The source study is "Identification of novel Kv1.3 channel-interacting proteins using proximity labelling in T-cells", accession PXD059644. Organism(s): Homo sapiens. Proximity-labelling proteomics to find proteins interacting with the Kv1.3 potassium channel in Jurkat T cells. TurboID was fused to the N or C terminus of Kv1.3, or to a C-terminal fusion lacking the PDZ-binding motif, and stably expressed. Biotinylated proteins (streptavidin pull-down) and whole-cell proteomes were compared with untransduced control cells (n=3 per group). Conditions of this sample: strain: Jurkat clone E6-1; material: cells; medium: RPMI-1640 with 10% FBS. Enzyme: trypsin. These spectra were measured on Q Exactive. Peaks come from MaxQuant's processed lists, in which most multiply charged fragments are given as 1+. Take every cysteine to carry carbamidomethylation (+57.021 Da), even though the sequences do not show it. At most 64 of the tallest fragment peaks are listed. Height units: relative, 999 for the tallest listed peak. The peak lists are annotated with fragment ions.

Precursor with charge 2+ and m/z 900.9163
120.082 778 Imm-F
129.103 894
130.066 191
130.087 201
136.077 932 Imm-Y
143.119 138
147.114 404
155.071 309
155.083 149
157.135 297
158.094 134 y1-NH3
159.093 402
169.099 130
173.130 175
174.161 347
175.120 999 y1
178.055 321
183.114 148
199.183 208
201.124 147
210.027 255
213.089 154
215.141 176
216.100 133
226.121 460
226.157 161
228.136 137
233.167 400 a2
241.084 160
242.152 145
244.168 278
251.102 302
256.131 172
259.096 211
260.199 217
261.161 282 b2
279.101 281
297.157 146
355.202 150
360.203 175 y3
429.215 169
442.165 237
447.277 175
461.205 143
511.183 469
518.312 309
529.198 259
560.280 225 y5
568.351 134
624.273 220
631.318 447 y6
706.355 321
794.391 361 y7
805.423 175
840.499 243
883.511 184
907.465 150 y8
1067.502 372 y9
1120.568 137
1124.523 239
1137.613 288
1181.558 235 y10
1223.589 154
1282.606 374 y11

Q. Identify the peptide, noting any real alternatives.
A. FLEETNCLYAAEGQR - 0.99

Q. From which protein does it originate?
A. Cullin-4A (CUL4A, Q13619), residues 235 to 249.

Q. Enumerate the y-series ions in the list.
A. y1, y3, y5, y6, y7, y8, y9, y10 and y11.

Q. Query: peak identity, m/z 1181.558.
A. The annotation at m/z 1181.558 is y10, which stands for the last 10 residues (NCLYAAEGQR), charge 1+.